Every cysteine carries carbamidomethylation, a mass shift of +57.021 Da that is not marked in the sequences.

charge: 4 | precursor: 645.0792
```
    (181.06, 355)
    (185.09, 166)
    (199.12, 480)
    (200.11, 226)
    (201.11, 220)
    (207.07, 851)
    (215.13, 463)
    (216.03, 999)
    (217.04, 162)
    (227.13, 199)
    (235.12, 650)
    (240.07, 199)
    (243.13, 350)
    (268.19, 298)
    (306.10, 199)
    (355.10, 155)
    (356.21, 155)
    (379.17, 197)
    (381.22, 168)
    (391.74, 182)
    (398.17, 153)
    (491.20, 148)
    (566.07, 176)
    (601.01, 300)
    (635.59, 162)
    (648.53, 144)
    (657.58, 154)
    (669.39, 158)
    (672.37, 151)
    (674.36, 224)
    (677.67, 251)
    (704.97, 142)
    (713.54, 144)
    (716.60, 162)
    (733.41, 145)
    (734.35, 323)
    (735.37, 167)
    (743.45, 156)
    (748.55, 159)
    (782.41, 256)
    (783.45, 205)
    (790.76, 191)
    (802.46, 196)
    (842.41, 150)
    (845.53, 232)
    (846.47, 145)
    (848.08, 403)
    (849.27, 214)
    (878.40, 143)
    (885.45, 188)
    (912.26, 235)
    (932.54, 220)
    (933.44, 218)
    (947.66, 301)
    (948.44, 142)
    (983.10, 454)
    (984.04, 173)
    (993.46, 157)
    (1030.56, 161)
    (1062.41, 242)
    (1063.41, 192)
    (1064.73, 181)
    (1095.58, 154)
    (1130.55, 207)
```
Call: SQYAYAAQNLLSHHDSHSSVILK(+8.01)
Conf.: confident, 99%
Close rivals: none
Modifications: a heavy SILAC label on K23
Elemental formula: C107[13C]6H173N31[15N]2O36
Calculated mass: 2576.2863 Da
Matched intensity: 32%
Taxon: Homo sapiens
Measured neutral mass: 2576.288 Da
Residues whose order the peaks leave open: S1-Q2, S12-H13, S16-V20, L22-K23
Peak annotations: b(2)-NH3 at 199.12 | b(2) at 216.03 | y(2) at 268.19 | b(3) at 379.17 | y(3) at 381.22 | y(12) 2+ at 677.67 | y(13) 2+ at 734.35 | y(14) 2+ at 790.76 | y(15) 2+ at 848.08 | y(8) at 878.40 | y(16) 2+ at 912.26 | y(17) 2+ at 947.66 | y(18) 2+ at 983.10 | y(9) at 993.46 | y(19) 2+ at 1064.73 | y(10) at 1130.55

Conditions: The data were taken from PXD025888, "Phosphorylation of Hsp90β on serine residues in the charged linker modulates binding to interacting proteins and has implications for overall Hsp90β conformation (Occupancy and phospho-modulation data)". The sample was sourced from Homo sapiens. These spectra were measured on Orbitrap Fusion. Fragment tolerance: 0.5 m/z.